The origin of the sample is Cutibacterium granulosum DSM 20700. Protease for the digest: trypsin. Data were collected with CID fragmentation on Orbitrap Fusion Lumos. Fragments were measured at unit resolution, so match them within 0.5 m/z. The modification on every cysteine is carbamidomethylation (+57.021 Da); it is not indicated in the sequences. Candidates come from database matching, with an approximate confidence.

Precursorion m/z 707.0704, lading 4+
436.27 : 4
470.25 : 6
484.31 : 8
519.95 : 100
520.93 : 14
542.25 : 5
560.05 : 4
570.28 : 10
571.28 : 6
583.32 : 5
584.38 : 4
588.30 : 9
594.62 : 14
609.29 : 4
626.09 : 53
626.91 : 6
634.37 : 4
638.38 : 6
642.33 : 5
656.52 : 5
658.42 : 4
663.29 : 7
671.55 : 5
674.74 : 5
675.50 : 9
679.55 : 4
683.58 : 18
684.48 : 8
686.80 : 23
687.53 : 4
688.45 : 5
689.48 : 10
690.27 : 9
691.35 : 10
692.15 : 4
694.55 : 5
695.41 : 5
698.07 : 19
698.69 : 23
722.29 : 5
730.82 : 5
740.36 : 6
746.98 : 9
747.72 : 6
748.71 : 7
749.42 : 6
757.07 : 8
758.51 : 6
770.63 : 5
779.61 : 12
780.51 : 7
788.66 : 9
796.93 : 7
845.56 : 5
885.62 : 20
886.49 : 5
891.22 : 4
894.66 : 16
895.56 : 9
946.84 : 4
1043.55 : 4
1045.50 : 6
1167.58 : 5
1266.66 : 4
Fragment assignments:
* 542.25 = y5
* 519.95 = y9++
* 626.09 = y11++
* 683.58 = y12++
* 594.62 = y15+++
* 746.98 = y20+++
* 588.30 = b5
* 758.51 = b7
* 1045.50 = b10
* 730.82 = b13++
* 788.66 = b14++
* 894.66 = b16++
* 570.28 = b5-H2O
* 779.61 = b14-H2O++
* 885.62 = b16-H2O++
Assignment: EYTGHGIGTEM(+15.99)HMDPDVPNWGRPGR - 0.50; EYTGHGIGTEMHM(+15.99)DPDVPNWGRPGR - 0.40
The fragments leave the site open.
Neutral mass: 2824.252 Da